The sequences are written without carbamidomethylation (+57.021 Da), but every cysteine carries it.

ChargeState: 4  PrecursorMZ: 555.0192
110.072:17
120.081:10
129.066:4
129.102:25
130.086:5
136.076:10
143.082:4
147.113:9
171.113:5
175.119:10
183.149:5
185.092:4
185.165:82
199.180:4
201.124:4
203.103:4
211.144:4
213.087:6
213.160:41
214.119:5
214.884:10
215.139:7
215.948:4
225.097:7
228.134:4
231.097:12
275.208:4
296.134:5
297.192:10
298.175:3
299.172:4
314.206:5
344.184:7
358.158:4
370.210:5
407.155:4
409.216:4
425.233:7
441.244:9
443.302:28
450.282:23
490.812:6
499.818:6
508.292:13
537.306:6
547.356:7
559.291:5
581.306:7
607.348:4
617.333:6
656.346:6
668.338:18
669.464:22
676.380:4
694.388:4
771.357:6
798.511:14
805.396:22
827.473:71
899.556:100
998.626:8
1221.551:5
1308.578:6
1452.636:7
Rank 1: VLSHAVSAGSSDDSVHSTFASR (99%)
Modifications: none; Molecular formula: C92H145N29O35; Monoisotopic mass: 2216.0458 Da; Mass error: +0.9 ppm; Share of listed intensity explained: 32%; Cleavages seen: 10 of 21; Source protein: Glutamate decarboxylase (LOC100831298, I1GNX4); Protein's organism: Brachypodium distachyon; Order not shown by the fragments: V1-L2, S3-A5, V6-S7, G9-S10, D12-V15, T18-S21
Identified fragments: 175.12 -> y1 | 581.31 -> y5 | 668.34 -> y6 | 805.40 -> y7 | 1221.55 -> y11 | 1308.58 -> y12 | 1452.64 -> y14 | 213.16 -> b2 | 508.29 -> b5 | 694.39 -> b7 | 676.38 -> b7-H2O | 185.17 -> a2 | 296.13 -> int. SHA | 110.07 -> immonium H | 120.08 -> immonium F

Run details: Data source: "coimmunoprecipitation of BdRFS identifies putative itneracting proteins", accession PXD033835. Sample from Brachypodium distachyon. Experimental condition: material: leaf; health: healthy; extract: co-immunoprecipitation eluate, in-gel trypsin digest. Protein cleavage by trypsin. The mass spectrometer was Q Exactive HF. Note that fragments of known charge are reported as if singly charged.